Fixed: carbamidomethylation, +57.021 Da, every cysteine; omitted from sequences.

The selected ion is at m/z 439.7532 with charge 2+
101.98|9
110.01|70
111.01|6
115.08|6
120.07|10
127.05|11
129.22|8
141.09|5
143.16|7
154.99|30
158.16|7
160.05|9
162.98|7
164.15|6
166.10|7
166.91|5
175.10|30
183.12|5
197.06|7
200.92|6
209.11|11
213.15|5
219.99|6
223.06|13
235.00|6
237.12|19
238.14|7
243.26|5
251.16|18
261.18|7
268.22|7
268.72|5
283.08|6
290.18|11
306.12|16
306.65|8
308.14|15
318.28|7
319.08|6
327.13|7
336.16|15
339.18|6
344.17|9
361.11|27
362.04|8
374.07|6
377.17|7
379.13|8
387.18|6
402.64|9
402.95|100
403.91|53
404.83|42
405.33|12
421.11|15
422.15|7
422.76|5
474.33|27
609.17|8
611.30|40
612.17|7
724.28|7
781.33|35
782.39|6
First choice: PGLHIWR
Reliability: confident, 99%
Modifications: none
Calculated monoisotopic mass: 877.4923 Da
Error: -0.5 ppm
Share of listed intensity explained: 37%
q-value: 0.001
Peptide ends: one end was not made by the enzyme
Order not shown by the fragments: none
Peak assignments: 110.01: H immonium | 127.05: a2 | 154.99: b2 | 175.10: y1 | 268.22: b3 | 306.12: y4^2 | 361.11: y2 | 362.04: y2 13C | 377.17: a4 | 387.18: b4-H2O | 474.33: y3 | 611.30: y4 | 612.17: y4 13C | 724.28: y5 | 781.33: y6 | 782.39: y6 13C

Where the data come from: The peptides come from proteins digested with trypsin. Fragmentation mode: HCD. Low-resolution MS/MS; allow 0.5 m/z on fragment masses.